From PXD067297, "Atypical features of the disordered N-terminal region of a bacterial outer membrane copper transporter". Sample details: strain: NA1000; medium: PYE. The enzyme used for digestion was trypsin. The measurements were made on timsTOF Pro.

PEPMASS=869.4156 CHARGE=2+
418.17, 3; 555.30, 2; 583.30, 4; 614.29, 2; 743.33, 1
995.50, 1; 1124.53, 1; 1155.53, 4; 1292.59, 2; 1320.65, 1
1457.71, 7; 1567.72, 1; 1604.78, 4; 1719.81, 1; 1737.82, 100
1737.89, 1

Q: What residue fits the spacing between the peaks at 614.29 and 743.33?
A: The residue mass of glutamate (E) is 129.04, which matches the gap of 129.04.

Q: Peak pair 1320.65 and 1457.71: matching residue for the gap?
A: That is a gap of 137.06, so it matches histidine (H) (residue mass 137.06).

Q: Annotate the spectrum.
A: {"y3+": 418.17, "a5+": 555.30, "b5+": 583.30, "y5+": 614.29, "y6+": 743.33, "b9+": 995.50, "b10+": 1124.53, "y10+": 1155.53, "y11+": 1292.59, "b12+": 1320.65, "b13+": 1457.71, "y13+": 1567.72, "b14+": 1604.78, "precursor+": 1737.82}

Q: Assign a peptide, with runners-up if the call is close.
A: AVQFHPVTDEPVHFD - 0.99

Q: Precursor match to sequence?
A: Calculated m/z 869.4152 implies an error of +0.5 ppm.

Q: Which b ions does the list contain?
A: b5, b9, b10, b12, b13 and b14.

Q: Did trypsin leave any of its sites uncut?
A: None were missed.

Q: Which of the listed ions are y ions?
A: y3, y5, y6, y10, y11 and y13.